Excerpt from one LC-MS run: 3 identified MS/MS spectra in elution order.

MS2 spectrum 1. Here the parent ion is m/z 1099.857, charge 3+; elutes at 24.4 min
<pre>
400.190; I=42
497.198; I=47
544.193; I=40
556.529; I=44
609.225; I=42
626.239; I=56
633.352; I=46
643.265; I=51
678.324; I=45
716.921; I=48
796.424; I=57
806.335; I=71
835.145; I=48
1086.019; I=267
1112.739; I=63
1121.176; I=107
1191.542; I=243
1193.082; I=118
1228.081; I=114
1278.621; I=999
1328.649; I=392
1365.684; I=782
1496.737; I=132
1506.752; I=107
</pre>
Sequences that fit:
1. VGENNEVTANVGGGSSSNKMPTLEEYGTNLTK (90%)
Intensity explained: 65% | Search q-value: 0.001 | Protein: Chaperone protein ClpC1, chloroplastic (CLPC1, Q9FI56)
Annotation: y25++ (1278.621), y12 (1365.684), y21++ (1086.019), y13 (1496.737), y24++ (1228.081), y7 (796.424), b6-NH3 (626.239), b6 (643.265), b5-NH3 (497.198), y6 (633.352), b4 (400.190)

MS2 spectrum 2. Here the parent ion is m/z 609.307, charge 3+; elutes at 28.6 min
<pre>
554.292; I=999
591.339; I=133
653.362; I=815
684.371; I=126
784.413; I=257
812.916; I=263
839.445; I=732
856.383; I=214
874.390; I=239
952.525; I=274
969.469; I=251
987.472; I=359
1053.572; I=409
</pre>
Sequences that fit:
1. GGSGGDDVKTLWVGDLLH (90%)
Intensity explained: 98% | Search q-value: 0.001
Annotation: y5 (554.292), y6 (653.362), y7 (839.445), y9 (1053.572), b11 (987.472), y8 (952.525), y15++ (812.916), y14++ (784.413), b11-H2O (969.469), b10 (874.390), b10-H2O (856.383), y10++ (591.339)

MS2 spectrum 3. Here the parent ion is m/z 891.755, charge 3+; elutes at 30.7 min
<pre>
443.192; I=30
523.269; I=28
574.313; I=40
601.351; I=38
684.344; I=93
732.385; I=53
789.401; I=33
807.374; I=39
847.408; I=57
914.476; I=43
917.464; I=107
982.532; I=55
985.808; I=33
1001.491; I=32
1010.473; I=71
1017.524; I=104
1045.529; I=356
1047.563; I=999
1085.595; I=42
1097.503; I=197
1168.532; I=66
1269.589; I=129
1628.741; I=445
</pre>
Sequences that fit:
1. RLPSFMGQQPFDTASYYAQFYR (99%)
Intensity explained: 57% | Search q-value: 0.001
Annotation: y13 (1628.741), b9 (1045.529), y8 (1097.503), y10 (1269.589), b8 (917.464), a9 (1017.524), y5 (684.344), y7 (1010.473), y9 (1168.532), y6 (847.408), b6 (732.385), b5 (601.351), b7 (789.401), b9++ (523.269)

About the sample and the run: The sample comes from Arabidopsis thaliana. In vivo substrate trapping of the chloroplast chaperone CLPC1 in Arabidopsis thaliana. Rosette leaf extracts from plants expressing STREPII-tagged CLPC1 wild type or a Walker B trap mutant were affinity purified and analysed by gel-slice LC-MS/MS to find enriched interactors. Strep-Tactin XT affinity purification, SDS-PAGE, 6 gel slices per lane, in-gel trypsin digestion, nanoLC C18 100 min gradient, Q Exactive data-dependent MS/MS. Sample details: material: rosette leaf, StrepTactin affinity eluate. The proteins underwent trypsin digestion. MS used: Q Exactive.